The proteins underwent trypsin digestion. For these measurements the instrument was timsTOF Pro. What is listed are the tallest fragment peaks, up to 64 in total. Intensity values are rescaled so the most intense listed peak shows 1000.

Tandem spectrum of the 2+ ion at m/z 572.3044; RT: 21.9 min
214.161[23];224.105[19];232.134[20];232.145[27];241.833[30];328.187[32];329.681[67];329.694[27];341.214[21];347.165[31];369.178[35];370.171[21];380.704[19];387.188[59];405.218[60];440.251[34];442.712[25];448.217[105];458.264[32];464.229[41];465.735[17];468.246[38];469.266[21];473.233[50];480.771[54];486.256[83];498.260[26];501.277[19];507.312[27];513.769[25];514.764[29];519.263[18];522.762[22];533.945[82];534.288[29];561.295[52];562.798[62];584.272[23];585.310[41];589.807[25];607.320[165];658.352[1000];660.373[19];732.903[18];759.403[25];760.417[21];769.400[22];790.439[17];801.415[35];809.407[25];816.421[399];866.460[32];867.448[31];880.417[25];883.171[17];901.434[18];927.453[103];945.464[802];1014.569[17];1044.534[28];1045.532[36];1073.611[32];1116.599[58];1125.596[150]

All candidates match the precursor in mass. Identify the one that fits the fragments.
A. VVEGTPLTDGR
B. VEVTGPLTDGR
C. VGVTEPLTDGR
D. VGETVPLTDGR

VVEGTPLTDGR (A).

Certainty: 0.99
Peak assignments:
b3	328.19
y6(2+)	329.68
y3	347.17
int(VEGT)	387.19
y4	448.22
a5	458.26
y9-H2O(2+)	464.23
b5-H2O	468.25
y9(2+)	473.23
b5	486.26
y10-H2O(2+)	513.77
y10(2+)	522.76
y5	561.30
y6	658.35
y7	759.40
y8	816.42
y9-H2O	927.45
y9	945.46
y10	1044.53
y10 13C	1045.53